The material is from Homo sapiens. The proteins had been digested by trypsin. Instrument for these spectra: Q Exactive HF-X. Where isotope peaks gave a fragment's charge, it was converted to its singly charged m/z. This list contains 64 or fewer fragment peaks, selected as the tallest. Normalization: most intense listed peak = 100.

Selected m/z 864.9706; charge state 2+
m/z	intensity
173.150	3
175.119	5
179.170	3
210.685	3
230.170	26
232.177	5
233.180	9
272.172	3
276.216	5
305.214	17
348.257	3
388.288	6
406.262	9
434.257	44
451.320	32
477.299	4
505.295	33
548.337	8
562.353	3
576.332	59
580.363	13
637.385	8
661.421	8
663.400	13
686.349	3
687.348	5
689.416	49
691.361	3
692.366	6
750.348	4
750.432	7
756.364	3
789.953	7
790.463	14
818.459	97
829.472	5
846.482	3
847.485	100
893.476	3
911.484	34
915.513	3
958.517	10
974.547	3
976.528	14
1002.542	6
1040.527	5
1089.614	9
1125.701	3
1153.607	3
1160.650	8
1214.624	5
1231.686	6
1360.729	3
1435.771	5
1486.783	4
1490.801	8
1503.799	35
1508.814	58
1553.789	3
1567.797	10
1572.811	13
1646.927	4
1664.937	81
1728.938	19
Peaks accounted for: [(451.320, "y1 +K[TMTpro]"), (580.363, "y2 +E"), (911.484, "y5 +PSM[Oxidation]"), (1040.527, "y6 +E"), (1153.607, "y7 +L"), (434.257, "b1 +[TMTpro]-E"), (505.295, "b2 +A"), (576.332, "b3 +A"), (689.416, "b4 +L"), (818.459, "b5 +E"), (915.513, "b6 +P"), (1002.542, "b7 +S"), (562.353, "y2-H2O"), (663.400, "y3-CH4SO"), (750.432, "y4-CH4SO"), (847.485, "y5-CH4SO"), (893.476, "y5-H2O"), (976.528, "y6-CH4SO"), (1089.614, "y7-CH4SO"), (1160.650, "y8-CH4SO"), (1231.686, "y9-CH4SO"), (1214.624, "b9-CH4SO"), (406.262, "a1"), (477.299, "a2"), (548.337, "a3"), (661.421, "a4"), (790.463, "a5"), (974.547, "a7"), (1728.938, "p"), (305.214, "cleaved tag")]
ID: [TMTpro]-EAALEPSM[Oxidation]EK[TMTpro] (prob. 99%)
Modifications: a TMTpro tag on the N-terminus, oxidation on M8 and a TMTpro tag on K10; Chemical formula: C62[13C]14H127N13[15N]4O25S; Calculated mass: 1727.9261 Da; Mass error: +0.3 ppm; Bond coverage: 9 of 9; Protein match: Growth hormone-inducible transmembrane protein (GHITM, Q9H3K2); Organism: Homo sapiens; Order not fixed by the main ion series: none